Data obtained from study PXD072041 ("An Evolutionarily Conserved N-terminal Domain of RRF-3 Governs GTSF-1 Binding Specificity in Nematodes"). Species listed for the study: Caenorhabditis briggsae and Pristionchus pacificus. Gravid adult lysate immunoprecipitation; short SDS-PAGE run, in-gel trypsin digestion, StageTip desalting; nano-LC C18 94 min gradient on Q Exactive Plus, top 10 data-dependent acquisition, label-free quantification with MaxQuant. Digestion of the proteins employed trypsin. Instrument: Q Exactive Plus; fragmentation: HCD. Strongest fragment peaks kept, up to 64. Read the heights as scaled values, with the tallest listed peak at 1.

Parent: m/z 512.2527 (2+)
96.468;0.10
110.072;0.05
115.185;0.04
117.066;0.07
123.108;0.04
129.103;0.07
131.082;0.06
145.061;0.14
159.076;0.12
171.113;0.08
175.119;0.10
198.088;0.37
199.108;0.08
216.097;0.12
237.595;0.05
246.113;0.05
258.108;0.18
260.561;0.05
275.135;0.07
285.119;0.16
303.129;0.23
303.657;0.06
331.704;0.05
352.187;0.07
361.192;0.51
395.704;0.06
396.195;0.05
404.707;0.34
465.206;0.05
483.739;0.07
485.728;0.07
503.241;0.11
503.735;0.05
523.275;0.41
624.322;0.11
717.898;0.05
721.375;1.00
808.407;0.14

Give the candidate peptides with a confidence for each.
GSASPTPNHR - very high

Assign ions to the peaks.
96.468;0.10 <unknown>
110.072;0.05 <imm(H)>
115.185;0.04 <unknown>
117.066;0.07 <a2>
123.108;0.04 <unknown>
129.103;0.07 <unknown>
131.082;0.06 <int. SA-CO>
145.061;0.14 <b2>
159.076;0.12 <int. SA>
171.113;0.08 <int. PT-CO>
175.119;0.10 <y1>
198.088;0.37 <b3-H2O>
199.108;0.08 <int. PT>
216.097;0.12 <b3>
237.595;0.05 <unknown>
246.113;0.05 <unknown>
258.108;0.18 <unknown>
260.561;0.05 <unknown>
275.135;0.07 <a4>
285.119;0.16 <b4-H2O>
303.129;0.23 <b4>
303.657;0.06 <y5-H2O++>
331.704;0.05 <unknown>
352.187;0.07 <y6-H2O++>
361.192;0.51 <y6++>
395.704;0.06 <y7-H2O++>
396.195;0.05 <y7-NH3++>
404.707;0.34 <y7++>
465.206;0.05 <unknown>
483.739;0.07 <y9++>
485.728;0.07 <unknown>
503.241;0.11 <unknown>
503.735;0.05 <prec-NH3++>
523.275;0.41 <y4>
624.322;0.11 <y5>
717.898;0.05 <unknown>
721.375;1.00 <y6>
808.407;0.14 <y7>

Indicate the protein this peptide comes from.
Basement membrane-specific heparan sulfate proteoglycan core protein (WBGene00099475, A0A8R1YA67, Pristionchus pacificus), residues 1313 to 1322.

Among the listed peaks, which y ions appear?
y1, y4, y5, y6, y7 and y9.

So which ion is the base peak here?
mz=721.375; ion=y6; description=the last 6 residues (PTPNHR), charge 1+

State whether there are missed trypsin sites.
No.